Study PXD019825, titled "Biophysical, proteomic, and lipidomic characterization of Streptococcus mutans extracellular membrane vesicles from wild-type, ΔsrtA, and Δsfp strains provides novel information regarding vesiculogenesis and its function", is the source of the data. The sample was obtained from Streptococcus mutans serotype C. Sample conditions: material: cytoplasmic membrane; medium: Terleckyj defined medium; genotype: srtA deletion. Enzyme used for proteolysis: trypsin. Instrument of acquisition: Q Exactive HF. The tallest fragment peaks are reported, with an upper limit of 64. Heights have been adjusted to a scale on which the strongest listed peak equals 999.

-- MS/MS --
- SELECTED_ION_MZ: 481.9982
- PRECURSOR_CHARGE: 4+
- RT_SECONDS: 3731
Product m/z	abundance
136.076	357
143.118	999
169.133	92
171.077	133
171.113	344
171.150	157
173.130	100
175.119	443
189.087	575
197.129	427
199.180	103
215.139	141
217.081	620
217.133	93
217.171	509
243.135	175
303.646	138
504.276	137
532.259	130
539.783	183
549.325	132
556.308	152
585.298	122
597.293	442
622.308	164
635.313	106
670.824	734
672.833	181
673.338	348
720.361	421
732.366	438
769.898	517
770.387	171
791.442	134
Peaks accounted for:
  175.119 y1 +R
  532.259 y4 +YHG
  539.783 y9^2
  597.293 y10^2 +D
  670.824 y11^2 +F
  720.361 y12^2 +V
  769.898 y13^2 +V
  171.113 b2 +GI
  143.118 a2
  189.087 internal SE-CO
  217.081 internal SE
  136.076 immonium Y
Rank 1: GISEVVFDRGGYLYHGR
Reliability: secure, 99%
Alternative assignments: n/a
PTMs: none
Molecular formula: C87H129N25O25
Precursor mass error: +2.4 ppm
Intensity explained: 58%
Cleavages seen: 8 of 16
Protein match: Large ribosomal subunit protein uL18 (rplR, Q8DS29)
Organism: Streptococcus mutans
Precursor neutral mass: 1923.964 Da
Order not fixed by the main ion series: G1-I2, S3-E4, R9-L13, Y14-G16